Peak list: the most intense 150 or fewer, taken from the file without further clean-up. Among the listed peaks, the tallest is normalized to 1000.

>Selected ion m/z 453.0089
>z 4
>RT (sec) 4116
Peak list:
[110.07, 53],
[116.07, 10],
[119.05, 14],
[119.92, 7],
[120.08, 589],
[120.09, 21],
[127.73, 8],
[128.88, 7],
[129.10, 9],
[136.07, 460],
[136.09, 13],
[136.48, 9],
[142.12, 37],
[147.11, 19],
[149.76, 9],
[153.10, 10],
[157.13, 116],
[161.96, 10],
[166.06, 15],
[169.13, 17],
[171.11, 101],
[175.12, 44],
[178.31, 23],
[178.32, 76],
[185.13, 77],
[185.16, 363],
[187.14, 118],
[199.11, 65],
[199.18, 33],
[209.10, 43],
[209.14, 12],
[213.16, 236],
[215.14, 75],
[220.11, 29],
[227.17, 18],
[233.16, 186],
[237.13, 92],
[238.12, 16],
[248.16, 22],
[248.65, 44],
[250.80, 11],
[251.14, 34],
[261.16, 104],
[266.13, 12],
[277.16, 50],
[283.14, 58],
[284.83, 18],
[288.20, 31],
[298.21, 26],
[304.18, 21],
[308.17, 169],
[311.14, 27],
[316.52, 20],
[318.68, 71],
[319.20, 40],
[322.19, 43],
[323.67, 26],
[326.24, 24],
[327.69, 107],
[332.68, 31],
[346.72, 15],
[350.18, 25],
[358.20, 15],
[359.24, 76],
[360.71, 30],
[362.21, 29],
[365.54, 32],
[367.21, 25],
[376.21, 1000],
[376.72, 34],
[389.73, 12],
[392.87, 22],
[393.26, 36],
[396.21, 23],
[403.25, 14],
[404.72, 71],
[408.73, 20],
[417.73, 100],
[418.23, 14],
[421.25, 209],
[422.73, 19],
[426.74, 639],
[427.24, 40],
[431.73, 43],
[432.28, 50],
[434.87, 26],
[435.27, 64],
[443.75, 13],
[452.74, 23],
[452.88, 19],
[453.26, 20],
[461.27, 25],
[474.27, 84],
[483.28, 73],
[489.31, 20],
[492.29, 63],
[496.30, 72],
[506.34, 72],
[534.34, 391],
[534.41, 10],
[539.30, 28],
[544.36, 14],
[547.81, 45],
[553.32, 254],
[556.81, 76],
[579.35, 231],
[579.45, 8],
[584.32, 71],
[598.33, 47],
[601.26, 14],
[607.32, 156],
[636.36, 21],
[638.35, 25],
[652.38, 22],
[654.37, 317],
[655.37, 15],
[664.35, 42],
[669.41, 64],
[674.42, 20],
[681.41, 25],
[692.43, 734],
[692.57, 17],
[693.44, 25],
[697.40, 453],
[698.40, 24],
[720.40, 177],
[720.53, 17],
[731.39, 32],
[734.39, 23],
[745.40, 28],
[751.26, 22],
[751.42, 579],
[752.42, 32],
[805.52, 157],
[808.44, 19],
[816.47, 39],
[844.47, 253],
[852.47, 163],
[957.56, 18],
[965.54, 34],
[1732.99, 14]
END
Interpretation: VHALLYFITPTGHALR
ID confidence: almost certain
Not ruled out: n/a
PTMs: none
Backbone bonds with an ion: 14 of 15
Labelled peaks:
110.07,immonium H
120.08,immonium F
136.07,immonium Y
157.13,int AL-28
171.11,int TP-28
175.12,y1
185.13,int AL
187.14,int IT-28
199.11,int TP
199.18,int LL-28
209.10,int HA
209.14,a2
215.14,int IT
227.17,int LL
233.16,int FI-28
237.13,b2
248.65,y4^2
251.14,y7^3
261.16,int FI
266.13,int GHA
277.16,y5^2
283.14,int YF-28
284.83,y8^3
288.20,y2
298.21,int ALL
308.17,b3
311.14,int YF
318.68,y6-18^2
322.19,int HAL
327.69,y6^2
359.24,y3
362.21,int FIT
367.21,y7-18^2
376.21,y7^2
376.72,y7^2 iso1
393.26,a4
417.73,y8-18^2
418.23,y8-17^2
421.25,b4
426.74,y8^2
427.24,y8^2 iso1
435.27,int HALL
474.27,y9-18^2
483.28,y9^2
496.30,y4
506.34,a5
534.34,b5
547.81,y10-18^2
553.32,y5
556.81,y10^2
636.36,y6-18
638.35,y11^2
654.37,y6
655.37,y6 iso1
669.41,a6
697.40,b6
698.40,b6 iso1
734.39,y7-17
751.42,y7
752.42,y7 iso1
816.47,a7
844.47,b7
852.47,y8
957.56,b8
965.54,y9
Another precursor seems to contribute: VLIFIATK, 2+, precursor 452.80. Ions: y1 147.11, b2 213.16, y2 248.16, y3 319.20, b3 326.24, y4 432.28, y5 579.35, y6 692.43, y7 805.52

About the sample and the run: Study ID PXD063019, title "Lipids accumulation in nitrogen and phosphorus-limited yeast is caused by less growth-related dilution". Species listed for the study: Yarrowia lipolytica and Rhodotorula toruloides. Sample details: strain: IFO0880; material: cells; method: label-free data-dependent acquisition, Orbitrap Fusion Lumos. The digesting enzyme was trypsin. Precursors were fragmented using HCD.